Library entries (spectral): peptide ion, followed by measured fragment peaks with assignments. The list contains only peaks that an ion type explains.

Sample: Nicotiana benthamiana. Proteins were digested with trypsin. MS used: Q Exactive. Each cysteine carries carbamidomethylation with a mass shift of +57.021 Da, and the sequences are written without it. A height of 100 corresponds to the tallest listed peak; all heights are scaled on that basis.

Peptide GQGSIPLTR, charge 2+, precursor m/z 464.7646
101.072 3 imm. Q
158.093 5 a2
169.060 29 b2-NH3
173.129 4 internal SI-CO
175.119 18 y1
183.112 27 internal SI-H2O
183.149 5 internal IP-CO
186.087 26 b2
201.123 24 internal SI
211.145 4 internal IP
226.083 4 b3-NH3
243.109 5 b3
243.655 8 y4++
259.141 4 y2-NH3
276.168 5 y2
312.130 4 b4-H2O
389.252 4 y3
469.277 13 y4-NH3
486.303 100 y4
599.389 12 y5
686.418 12 y6
725.430 5 y7-H2O
743.440 84 y7
Estimated confidence: very high

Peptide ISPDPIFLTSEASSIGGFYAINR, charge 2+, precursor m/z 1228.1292
120.081 45 imm. F
136.076 13 imm. Y
173.129 9 a2
175.119 52 y1
183.149 69 internal PI-CO
201.123 20 b2
211.144 88 internal PI
213.087 78 internal PD
215.139 10 internal LT
289.162 34 y2
300.120 20 internal SPD
310.140 33 internal PDP
358.213 50 internal PIF
402.246 9 y3
423.223 46 internal PDPI
471.296 25 internal PIFL
473.283 25 y4
510.257 21 b5
570.291 31 internal PDPIF
623.338 10 b6
636.345 23 y5
683.377 25 internal PDPIFL
770.405 11 b7
840.433 23 y7
897.455 88 y8
1010.539 13 y9
1013.034 10 y19-H2O++
1097.571 43 y10
1184.602 52 y11
1255.638 61 y12
1384.671 30 y13
1471.715 57 y14
1572.768 100 y15
1685.855 42 y16
Estimated confidence: very high

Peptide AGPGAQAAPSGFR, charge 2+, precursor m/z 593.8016
101.071 39 a2
120.081 34 imm. F
129.066 18 b2
158.092 27 y1-NH3
175.119 100 y1
226.118 60 b3
255.145 17 a4
283.139 25 b4
309.157 16 y6-NH3++
326.182 24 a5
354.177 46 b5
529.772 67 y11++
563.294 78 y5
634.331 55 y6
705.367 95 y7
816.405 16 y8-NH3
833.424 81 y8
904.462 28 y9
961.484 35 y10
Estimated confidence: very high

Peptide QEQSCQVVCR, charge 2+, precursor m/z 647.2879
101.071 53 a1
102.056 12 imm. E
175.119 44 y1
216.099 7 internal QS
230.114 20 a2
240.097 33 b2-H2O
241.081 24 b2-NH3
258.108 31 b2
289.095 7 internal CQ
335.150 50 y2
369.139 29 b3-NH3
417.191 7 y3-NH3
434.217 55 y3
455.187 8 b4-H2O
456.173 10 b4-NH3
509.730 20 y8-H2O++
533.285 41 y4
638.282 100 prec-H2O++
644.313 8 y5-NH3
661.340 30 y5
821.372 39 y6
908.403 60 y7
1019.445 10 y8-NH3
1036.462 46 y8
Estimated confidence: very high

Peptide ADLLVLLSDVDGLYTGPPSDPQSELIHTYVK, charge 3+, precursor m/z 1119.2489
129.102 20 y1-H2O
130.086 7 y1-NH3
136.076 12 imm. Y
147.113 9 y1
185.164 10 internal LV-CO
187.071 10 b2
199.180 10 internal LL-CO
201.124 7 internal LS
213.160 21 internal LV
226.118 11 internal PQ
227.175 20 internal LL
229.118 10 internal DL
272.161 9 a3
286.139 17 internal DGL
300.155 100 b3
326.244 13 internal LLV
342.202 16 internal DLL
385.246 17 a4
397.171 14 internal PPSD
409.248 11 y3
413.239 55 b4
441.271 17 internal DLLV
484.313 14 a5
494.295 9 b5-H2O
510.292 15 y4
512.308 46 b5
597.394 7 a6
625.391 26 b6
647.354 22 y5
738.470 9 b7
855.937 25 y15++
884.444 9 y16++
1016.505 7 y18++
1101.550 9 y20++
1309.640 10 y24++
1314.703 52 y11
1366.164 8 y25++
1710.869 18 y15
Estimated confidence: very high